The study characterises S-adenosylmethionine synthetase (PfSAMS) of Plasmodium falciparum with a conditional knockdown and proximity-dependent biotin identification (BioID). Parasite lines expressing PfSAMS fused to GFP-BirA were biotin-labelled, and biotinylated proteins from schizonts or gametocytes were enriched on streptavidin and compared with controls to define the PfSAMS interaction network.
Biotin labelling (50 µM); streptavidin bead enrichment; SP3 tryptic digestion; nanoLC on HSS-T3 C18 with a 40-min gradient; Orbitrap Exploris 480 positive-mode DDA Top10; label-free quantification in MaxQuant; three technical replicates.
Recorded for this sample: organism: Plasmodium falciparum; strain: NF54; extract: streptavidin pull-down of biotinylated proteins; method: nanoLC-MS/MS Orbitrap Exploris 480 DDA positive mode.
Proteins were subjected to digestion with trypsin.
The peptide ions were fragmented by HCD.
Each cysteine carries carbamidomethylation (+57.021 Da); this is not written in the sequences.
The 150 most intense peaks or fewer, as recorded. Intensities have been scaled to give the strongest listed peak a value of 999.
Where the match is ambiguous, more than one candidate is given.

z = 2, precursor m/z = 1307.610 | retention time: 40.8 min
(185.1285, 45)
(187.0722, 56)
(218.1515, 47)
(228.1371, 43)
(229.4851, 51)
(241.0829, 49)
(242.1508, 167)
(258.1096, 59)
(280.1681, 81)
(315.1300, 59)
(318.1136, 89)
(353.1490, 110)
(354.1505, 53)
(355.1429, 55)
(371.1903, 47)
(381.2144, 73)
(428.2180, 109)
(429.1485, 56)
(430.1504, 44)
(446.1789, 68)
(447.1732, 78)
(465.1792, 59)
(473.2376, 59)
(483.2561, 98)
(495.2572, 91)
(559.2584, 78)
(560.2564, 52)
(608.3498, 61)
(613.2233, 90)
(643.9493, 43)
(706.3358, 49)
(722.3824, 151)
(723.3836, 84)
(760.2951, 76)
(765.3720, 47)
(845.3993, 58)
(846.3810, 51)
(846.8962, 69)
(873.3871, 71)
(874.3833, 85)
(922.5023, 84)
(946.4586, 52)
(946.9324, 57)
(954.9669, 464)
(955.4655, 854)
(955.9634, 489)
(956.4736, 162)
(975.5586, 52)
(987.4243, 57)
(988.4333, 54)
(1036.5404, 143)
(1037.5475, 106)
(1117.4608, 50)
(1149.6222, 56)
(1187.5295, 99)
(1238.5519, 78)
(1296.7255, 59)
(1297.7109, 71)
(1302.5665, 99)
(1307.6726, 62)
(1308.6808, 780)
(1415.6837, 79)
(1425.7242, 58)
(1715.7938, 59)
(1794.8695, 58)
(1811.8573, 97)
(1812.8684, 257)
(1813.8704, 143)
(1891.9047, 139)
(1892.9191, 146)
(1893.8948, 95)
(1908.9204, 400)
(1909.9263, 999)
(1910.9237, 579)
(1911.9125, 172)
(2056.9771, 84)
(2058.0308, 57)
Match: IQEGMFPPCEEFINSINLNYAK
How sure: very likely, 90%
Could also be: -
Mods: only the fixed ones | Calculated mass: 2613.2243 Da | Backbone bonds with an ion: 15 of 21 | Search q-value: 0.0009
Ions assigned:
y16 2+ isotope 955.47
y16 2+ 2nd isotope 955.96
y16 2+ 954.97
y16 1908.92
b2 242.15
y16 2+ 3rd isotope 956.47
y6 722.38
y16-NH3 isotope 1892.92
y9 1036.54
y16-NH3 1891.90
b4 428.22
y9 isotope 1037.55
y15 1811.86
y4 495.26
int. EGM 318.11
y8 922.50
y6 isotope 723.38
b5 559.26
int. PPCEEF 760.30
y3 381.21
y5 608.35
int. QEG 315.13
int. EGMF 465.18
y12 1425.72
y15-NH3 1794.87
y10 1149.62
int. PPC 355.14
b5 isotope 560.26
y16-NH3 2+ 946.46
b6 706.34
y2 218.15
b3 371.19